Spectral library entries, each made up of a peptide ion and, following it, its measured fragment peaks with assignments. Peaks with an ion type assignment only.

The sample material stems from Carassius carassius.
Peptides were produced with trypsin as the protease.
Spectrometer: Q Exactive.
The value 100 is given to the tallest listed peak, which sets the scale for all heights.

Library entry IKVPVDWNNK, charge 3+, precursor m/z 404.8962
{159.091, 11} [imm(W)], {242.186, 10} [b2], {261.156, 13} [y2]
{323.247, 9} [b3-H2O], {341.251, 12} [b3], {375.197, 20} [y3]
{561.277, 43} [y4], {676.303, 100} [y5], {872.425, 50} [y7]
ID confidence: firm, 99%

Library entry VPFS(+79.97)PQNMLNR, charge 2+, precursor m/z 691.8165
{169.133, 12} [a2], {175.119, 10} [y1], {197.129, 23} [b2]
{245.129, 6} [internal-PF], {402.243, 7} [y3], {412.130, 7} [internal-PFS(+79.97)]
{413.217, 8} [b4-H3PO4], {436.724, 28} [y7++], {533.284, 7} [y4]
{642.283, 38} [y10++], {647.332, 32} [y5], {872.437, 74} [y7]
{941.458, 100} [y8-H3PO4], {1088.530, 44} [y9-H3PO4], {1185.577, 29} [y10-H3PO4]
ID confidence: firm, 99%